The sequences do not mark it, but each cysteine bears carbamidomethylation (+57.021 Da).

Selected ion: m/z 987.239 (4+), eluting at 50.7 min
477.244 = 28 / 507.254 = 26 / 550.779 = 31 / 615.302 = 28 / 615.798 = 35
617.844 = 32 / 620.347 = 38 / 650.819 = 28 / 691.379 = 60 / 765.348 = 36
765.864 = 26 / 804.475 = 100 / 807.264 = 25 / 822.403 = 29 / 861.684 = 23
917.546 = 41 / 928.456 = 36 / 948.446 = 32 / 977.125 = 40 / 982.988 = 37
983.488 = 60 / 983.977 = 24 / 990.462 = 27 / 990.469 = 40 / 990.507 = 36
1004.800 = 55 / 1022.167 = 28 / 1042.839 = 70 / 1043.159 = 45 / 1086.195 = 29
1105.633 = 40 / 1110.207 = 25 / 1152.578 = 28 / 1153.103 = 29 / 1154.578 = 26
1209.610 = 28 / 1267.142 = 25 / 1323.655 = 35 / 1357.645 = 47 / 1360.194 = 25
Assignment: not identified
Precursor neutral mass: 3944.927 Da

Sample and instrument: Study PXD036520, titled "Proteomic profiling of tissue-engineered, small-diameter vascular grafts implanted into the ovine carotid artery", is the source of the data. This sample is of Ovis aries origin. Digestion protease: trypsin. Instrument | timsTOF Pro.